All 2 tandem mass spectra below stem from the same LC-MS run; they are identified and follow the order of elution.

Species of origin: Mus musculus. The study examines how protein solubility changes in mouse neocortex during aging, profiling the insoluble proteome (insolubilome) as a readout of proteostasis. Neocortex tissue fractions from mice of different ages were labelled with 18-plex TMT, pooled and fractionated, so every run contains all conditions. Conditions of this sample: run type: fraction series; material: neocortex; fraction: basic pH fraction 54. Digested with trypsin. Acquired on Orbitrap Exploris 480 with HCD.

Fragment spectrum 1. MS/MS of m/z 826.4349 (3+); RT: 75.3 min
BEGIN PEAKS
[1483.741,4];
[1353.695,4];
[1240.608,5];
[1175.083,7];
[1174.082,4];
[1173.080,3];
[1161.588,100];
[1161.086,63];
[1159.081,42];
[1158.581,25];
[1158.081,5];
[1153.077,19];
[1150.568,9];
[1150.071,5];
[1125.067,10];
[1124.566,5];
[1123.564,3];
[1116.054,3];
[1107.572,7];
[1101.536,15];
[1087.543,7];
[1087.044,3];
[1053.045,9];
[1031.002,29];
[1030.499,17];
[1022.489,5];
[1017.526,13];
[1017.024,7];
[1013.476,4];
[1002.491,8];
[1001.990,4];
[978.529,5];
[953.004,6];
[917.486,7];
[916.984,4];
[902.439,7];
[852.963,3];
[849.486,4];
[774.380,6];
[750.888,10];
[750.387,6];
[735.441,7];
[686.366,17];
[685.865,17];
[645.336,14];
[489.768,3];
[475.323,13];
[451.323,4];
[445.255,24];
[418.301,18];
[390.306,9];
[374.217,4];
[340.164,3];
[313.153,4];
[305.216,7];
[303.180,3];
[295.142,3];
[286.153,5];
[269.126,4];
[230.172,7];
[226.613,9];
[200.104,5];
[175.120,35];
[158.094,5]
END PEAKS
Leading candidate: (+304.21)-LGPYNEELRAQQEAEAAQR
Probability correct: 0.99
Modifications: a TMTpro tag on the N-terminus; Protein match: Tubulin-folding cofactor B (Tbcb, Q9D1E6); Residues the ladder does not order: P3-Y4, L8-R9, A14-E15
Assigned peaks:
y1-17	158.094
y1	175.120
y2-17	286.153
y2	303.180
whole tag	305.216
y3	374.217
a1	390.306
b1	418.301
y4	445.255
b2	475.323
y6	645.336
y12^2	685.865
y12^2 M+1	686.366
b4	735.441
y13^2	750.387
y13^2 M+1	750.888
y7	774.380
b5	849.486
y8	902.439
b13^2	916.984
b13^2 M+1	917.486
b6	978.529
y17^2	1001.990
y17^2 M+1	1002.491
y9-17	1013.476
b15^2	1017.024
b15^2 M+1	1017.526
y9	1030.499
y10	1101.536
b7	1107.572
y11-17	1240.608
y12-17	1353.695

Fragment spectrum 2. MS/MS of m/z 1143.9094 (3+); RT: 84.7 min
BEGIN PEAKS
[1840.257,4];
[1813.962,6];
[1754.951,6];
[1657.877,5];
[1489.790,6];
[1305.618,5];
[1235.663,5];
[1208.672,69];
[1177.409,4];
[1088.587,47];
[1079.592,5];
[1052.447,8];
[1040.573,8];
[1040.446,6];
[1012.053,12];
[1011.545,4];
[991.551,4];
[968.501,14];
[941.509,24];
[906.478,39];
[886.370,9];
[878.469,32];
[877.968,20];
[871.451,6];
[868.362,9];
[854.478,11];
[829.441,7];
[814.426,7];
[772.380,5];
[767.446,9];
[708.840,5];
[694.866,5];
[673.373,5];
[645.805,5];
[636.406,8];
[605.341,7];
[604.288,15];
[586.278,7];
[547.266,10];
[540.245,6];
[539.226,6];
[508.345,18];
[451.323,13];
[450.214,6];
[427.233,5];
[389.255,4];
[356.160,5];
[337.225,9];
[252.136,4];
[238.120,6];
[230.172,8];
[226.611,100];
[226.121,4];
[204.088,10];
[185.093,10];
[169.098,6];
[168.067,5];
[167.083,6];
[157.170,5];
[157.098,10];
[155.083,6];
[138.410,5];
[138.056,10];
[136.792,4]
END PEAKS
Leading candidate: (+42.01)-AAPSPSGGGGSGGGGGTPGPIGPPASGHPAVSSMQGK(+304.21)
Probability correct: 0.90
Modifications: acetylation on the N-terminus and a TMTpro tag on K37; Protein match: Dual specificity mitogen-activated protein kinase kinase 4 (Map2k4, P47809); Residues the ladder does not order: A1-A2, P3-T17, P18-G19, P20-I21, P24-A25, S26-G27, P29-A30
Assigned peaks:
internal PG	155.083
a2	157.098
b2-18	167.083
internal AP	169.098
b2	185.093
internal PGP	252.136
internal PSGGG	356.160
internal PASGH	450.214
y1	451.323
y2	508.345
internal PPASGH	547.266
y3	636.406
y10^2	673.373
y4	767.446
y14^2	829.441
y5	854.478
y15^2	877.968
y15^2 M+1	878.469
y16^2	906.478
y6	941.509
y18^2	1011.545
y7	1040.573
y20^2	1088.587
y9	1208.672
y12	1489.790
y14	1657.877